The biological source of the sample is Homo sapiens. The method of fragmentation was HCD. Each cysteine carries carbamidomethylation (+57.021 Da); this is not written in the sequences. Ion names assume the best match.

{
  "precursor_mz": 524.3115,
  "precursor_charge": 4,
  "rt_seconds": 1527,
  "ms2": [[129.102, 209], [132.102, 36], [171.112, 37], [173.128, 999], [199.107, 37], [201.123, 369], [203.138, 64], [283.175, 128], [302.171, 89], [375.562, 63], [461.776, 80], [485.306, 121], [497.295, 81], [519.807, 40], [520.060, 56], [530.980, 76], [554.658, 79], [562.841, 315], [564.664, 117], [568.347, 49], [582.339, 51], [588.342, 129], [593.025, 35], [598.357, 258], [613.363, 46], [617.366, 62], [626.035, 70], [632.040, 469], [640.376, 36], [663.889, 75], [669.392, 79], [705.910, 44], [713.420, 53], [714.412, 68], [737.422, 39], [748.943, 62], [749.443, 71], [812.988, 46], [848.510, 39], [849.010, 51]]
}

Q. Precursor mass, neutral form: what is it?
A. M = (m/z − 1.00728) × 4 = 2093.217 Da.

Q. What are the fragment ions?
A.
132.102  y1
171.112  int. AV
173.128  a2
199.107  int. TP
201.123  b2
203.138  y2
283.175  int. PGK
302.171  b3
375.562  y12^3+
485.306  y5
519.807  precursor-H2O^4+
520.060  precursor-NH3^4+
562.841  y12^2+
568.347  y6-H2O
598.357  b6
613.363  y13^2+
632.040  y20^3+
663.889  y14^2+
669.392  b7
713.420  y15^2+
714.412  y8
748.943  y16^2+
749.443  y16^2+ iso1
812.988  y17^2+
848.510  y18^2+
849.010  y18^2+ iso1

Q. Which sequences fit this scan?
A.
  TVTPAKAVTTPGKKGATPGKAL - 0.99

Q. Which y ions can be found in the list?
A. y1, y2, y5, y8, y12, y13, y14, y15, y16, y17, y18 and y20.

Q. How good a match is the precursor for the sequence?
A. -1.9 ppm, based on a calculated m/z of 524.3125.

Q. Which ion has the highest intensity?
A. What appears at m/z 173.128 is a2, namely the first 2 residues (TV), charge 1+, minus CO.